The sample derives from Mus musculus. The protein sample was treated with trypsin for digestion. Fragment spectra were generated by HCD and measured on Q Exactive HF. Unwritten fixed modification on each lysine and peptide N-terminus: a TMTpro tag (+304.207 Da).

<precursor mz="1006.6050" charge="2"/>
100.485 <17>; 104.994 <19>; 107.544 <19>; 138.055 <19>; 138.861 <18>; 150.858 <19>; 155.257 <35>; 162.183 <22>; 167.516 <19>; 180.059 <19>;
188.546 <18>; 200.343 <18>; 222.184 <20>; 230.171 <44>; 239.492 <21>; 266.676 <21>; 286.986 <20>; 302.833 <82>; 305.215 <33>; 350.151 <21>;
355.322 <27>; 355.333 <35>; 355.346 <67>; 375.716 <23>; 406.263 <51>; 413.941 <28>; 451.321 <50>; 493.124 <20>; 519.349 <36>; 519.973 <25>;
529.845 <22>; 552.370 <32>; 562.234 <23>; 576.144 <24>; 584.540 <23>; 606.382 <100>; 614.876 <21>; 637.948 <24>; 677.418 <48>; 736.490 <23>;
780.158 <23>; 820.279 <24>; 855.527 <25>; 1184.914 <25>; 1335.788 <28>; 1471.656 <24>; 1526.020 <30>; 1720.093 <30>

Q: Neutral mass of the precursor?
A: The expression (m/z − 1.00728) × 2 evaluates to 2011.195 Da.

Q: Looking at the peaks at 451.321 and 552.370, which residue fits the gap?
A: The gap comes to 101.049. The residue that fits is threonine (T), residue mass 101.048.

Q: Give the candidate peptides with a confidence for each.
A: TISAPLPYEALTK [secure]

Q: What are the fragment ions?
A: 305.215 -> tag ion, 406.263 -> b1, 451.321 -> y1, 519.349 -> b2, 552.370 -> y2, 606.382 -> b3, 677.418 -> b4, 736.490 -> y4, 1335.788 -> y9

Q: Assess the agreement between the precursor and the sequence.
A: The error is +5.2 ppm relative to the theoretical m/z of 1006.5998.